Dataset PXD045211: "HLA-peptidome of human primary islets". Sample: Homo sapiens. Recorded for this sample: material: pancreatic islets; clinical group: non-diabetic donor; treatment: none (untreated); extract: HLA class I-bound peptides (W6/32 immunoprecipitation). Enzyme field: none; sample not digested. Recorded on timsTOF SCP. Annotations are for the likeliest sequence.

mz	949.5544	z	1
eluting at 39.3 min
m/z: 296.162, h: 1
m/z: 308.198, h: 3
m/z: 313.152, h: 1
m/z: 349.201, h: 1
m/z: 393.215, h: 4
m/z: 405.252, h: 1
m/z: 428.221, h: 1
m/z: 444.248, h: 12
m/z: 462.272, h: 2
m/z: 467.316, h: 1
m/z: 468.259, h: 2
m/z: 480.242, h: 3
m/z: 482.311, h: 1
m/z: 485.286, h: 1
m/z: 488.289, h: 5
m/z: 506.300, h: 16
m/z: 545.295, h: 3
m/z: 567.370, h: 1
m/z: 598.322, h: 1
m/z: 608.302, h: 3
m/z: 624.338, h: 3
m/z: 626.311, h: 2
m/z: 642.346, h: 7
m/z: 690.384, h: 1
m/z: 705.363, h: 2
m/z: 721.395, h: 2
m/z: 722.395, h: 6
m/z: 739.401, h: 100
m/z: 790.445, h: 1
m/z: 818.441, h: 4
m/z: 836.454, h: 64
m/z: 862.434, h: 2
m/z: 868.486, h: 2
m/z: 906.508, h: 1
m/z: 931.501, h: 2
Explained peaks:
- y7, 739.401
- y8, 836.454
- b5, 506.300
- y4, 444.248
- y6, 642.346
- b5-H2O, 488.289
- PPPT internal, 393.215
- b8, 818.441
- y6-H2O, 624.338
- b3, 308.198
- PPTPSQ internal, 608.302
- PPTPS internal, 480.242
- y5, 545.295
- y7-H2O, 721.395
- b7, 690.384
- b4, 405.252
- a8, 790.445
- PPT internal, 296.162
- PSQ internal, 313.152
Matches:
* LPPPTPSQI (confidence 0.99)
Mods: none
Chemical formula: C44H72N10O13
Calculated mass: 948.5280 Da
Precursor mass error: +20.1 ppm
Intensity explained: 89%
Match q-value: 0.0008
Protein: Terminal uridylyltransferase 7 (TUT7, Q5VYS8)
Organism: Homo sapiens